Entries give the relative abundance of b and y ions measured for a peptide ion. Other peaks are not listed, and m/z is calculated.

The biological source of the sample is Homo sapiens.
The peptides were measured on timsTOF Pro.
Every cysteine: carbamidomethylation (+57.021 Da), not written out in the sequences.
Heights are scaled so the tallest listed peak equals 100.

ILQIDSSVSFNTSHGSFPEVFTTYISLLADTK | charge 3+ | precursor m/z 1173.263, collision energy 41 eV
Mz:248.160 h:69 ann:y2+
Mz:355.234 h:41 ann:b3+
Mz:363.187 h:64 ann:y3+
Mz:434.225 h:68 ann:y4+
Mz:468.318 h:43 ann:b4+
Mz:512.290 h:87 ann:y9++
Mz:547.309 h:40 ann:y5+
Mz:583.345 h:72 ann:b5+
Mz:670.377 h:36 ann:b6+
Mz:747.425 h:36 ann:y7+
Mz:757.409 h:35 ann:b7+
Mz:849.453 h:58 ann:y15++
Mz:856.477 h:44 ann:b8+
Mz:860.509 h:30 ann:y8+
Mz:910.944 h:100 ann:b17++
Mz:943.509 h:40 ann:b9+
Mz:1073.526 h:77 ann:b20++
Mz:1090.578 h:32 ann:b10+
Mz:1147.060 h:51 ann:b21++
Mz:1197.584 h:41 ann:b22++
Mz:1225.667 h:23 ann:y11+
Mz:1525.735 h:43 ann:y28++

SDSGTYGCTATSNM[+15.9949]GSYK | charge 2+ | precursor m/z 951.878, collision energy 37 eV
Mz:448.167 h:74 ann:b5+
Mz:454.230 h:85 ann:y4+
Mz:611.231 h:63 ann:b6+
Mz:668.252 h:37 ann:b7+
Mz:715.308 h:9 ann:y6+
Mz:802.340 h:100 ann:y7+
Mz:828.283 h:68 ann:b8+
Mz:903.388 h:51 ann:y8+
Mz:929.331 h:55 ann:b9+
Mz:974.425 h:38 ann:y9+
Mz:1000.368 h:89 ann:b10+
Mz:1075.472 h:56 ann:y10+
Mz:1235.503 h:37 ann:y11+
Mz:1292.525 h:38 ann:y12+

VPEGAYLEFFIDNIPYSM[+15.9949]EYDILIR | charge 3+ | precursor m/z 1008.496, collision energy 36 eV
Mz:454.230 h:63 ann:b5+
Mz:514.371 h:54 ann:y4+
Mz:708.347 h:56 ann:y11++
Mz:859.420 h:34 ann:b8+
Mz:921.504 h:46 ann:y7+
Mz:1006.488 h:74 ann:b9+
Mz:1009.501 h:100 ann:y16++
Mz:1153.556 h:62 ann:b10+
Mz:1155.571 h:86 ann:y9+
Mz:1266.641 h:79 ann:b11+
Mz:1415.688 h:75 ann:y11+

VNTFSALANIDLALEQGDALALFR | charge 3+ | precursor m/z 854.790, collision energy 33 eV
Mz:322.187 h:39 ann:y2+
Mz:435.271 h:48 ann:y3+
Mz:506.309 h:45 ann:y4+
Mz:549.267 h:41 ann:b5+
Mz:560.293 h:54 ann:y10++
Mz:616.835 h:38 ann:y11++
Mz:619.393 h:26 ann:y5+
Mz:620.304 h:83 ann:b6+
Mz:652.354 h:40 ann:y12++
Mz:690.430 h:38 ann:y6+
Mz:708.896 h:46 ann:y13++
Mz:733.388 h:100 ann:b7+
Mz:804.425 h:6 ann:b8+
Mz:805.457 h:44 ann:y7+
Mz:862.478 h:66 ann:y8+
Mz:879.973 h:36 ann:y16++
Mz:915.491 h:79 ann:y17++
Mz:918.468 h:24 ann:b9+
Mz:990.537 h:18 ann:y9+
Mz:1119.579 h:13 ann:y10+
Mz:1146.579 h:55 ann:b11+
Mz:1232.663 h:44 ann:y11+
Mz:1303.700 h:18 ann:y12+
Mz:1330.700 h:66 ann:b13+

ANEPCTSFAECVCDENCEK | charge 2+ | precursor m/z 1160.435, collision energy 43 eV
Mz:436.186 h:100 ann:y3+
Mz:572.213 h:42 ann:b5+
Mz:907.361 h:79 ann:b8+
Mz:954.329 h:25 ann:y7+
Mz:1053.398 h:44 ann:y8+

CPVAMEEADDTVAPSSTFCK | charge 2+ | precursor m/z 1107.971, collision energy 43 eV
Mz:357.159 h:26 ann:b3+
Mz:428.196 h:100 ann:b4+
Mz:555.260 h:24 ann:y4+
Mz:642.292 h:46 ann:y5+
Mz:688.279 h:31 ann:b6+
Mz:817.322 h:4 ann:b7+
Mz:826.376 h:34 ann:y7+
Mz:897.413 h:25 ann:y8+
Mz:1003.386 h:29 ann:b9+
Mz:1097.530 h:10 ann:y10+
Mz:1318.529 h:20 ann:b12+

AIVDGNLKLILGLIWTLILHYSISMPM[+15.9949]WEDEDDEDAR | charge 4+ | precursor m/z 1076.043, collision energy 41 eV
Mz:284.197 h:36 ann:b3+
Mz:519.321 h:56 ann:b10++
Mz:547.199 h:37 ann:y9++
Mz:570.288 h:76 ann:b6+
Mz:575.863 h:33 ann:b11++
Mz:604.374 h:65 ann:b12++
Mz:640.239 h:100 ann:y10++
Mz:660.916 h:46 ann:b13++
Mz:713.757 h:41 ann:y11++
Mz:717.458 h:71 ann:b14++
Mz:720.279 h:78 ann:y6+
Mz:762.283 h:58 ann:y12++
Mz:810.498 h:60 ann:b15++
Mz:827.803 h:55 ann:y13++
Mz:849.322 h:62 ann:y7+
Mz:861.022 h:55 ann:b16++
Mz:871.319 h:57 ann:y14++
Mz:917.564 h:68 ann:b17++
Mz:924.551 h:14 ann:b9+
Mz:974.106 h:35 ann:b18++
Mz:1052.909 h:28 ann:y17++
Mz:1093.392 h:31 ann:y9+
Mz:1150.719 h:27 ann:b11+
Mz:1180.709 h:30 ann:b21++
Mz:1207.741 h:19 ann:b12+
Mz:1279.471 h:33 ann:y10+
Mz:1280.767 h:40 ann:b23++
Mz:1320.825 h:31 ann:b13+
Mz:1324.283 h:32 ann:b24++

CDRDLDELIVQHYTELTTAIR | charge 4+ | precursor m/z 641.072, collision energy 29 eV
Mz:388.156 h:100 ann:b6++
Mz:452.677 h:44 ann:b7++
Mz:460.288 h:32 ann:y4+
Mz:561.336 h:39 ann:y5+
Mz:602.820 h:44 ann:y10++
Mz:660.277 h:17 ann:b5+
Mz:674.420 h:28 ann:y6+
Mz:716.383 h:41 ann:y12++
Mz:747.854 h:35 ann:b12++
Mz:772.925 h:26 ann:y13++
Mz:775.304 h:18 ann:b6+
Mz:829.467 h:35 ann:y14++
Mz:879.909 h:37 ann:b14++
Mz:904.346 h:20 ann:b7+
Mz:904.510 h:31 ann:y8+
Mz:1017.431 h:11 ann:b8+
Mz:1051.497 h:23 ann:b17++
Mz:1067.573 h:9 ann:y9+

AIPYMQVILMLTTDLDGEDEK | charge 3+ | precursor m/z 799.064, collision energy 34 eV
Mz:511.220 h:100 ann:y9++
Mz:683.806 h:66 ann:y12++
Mz:692.273 h:32 ann:y6+
Mz:740.348 h:74 ann:y13++
Mz:916.496 h:38 ann:b8+
Mz:1021.432 h:32 ann:y9+
Mz:1235.564 h:30 ann:y11+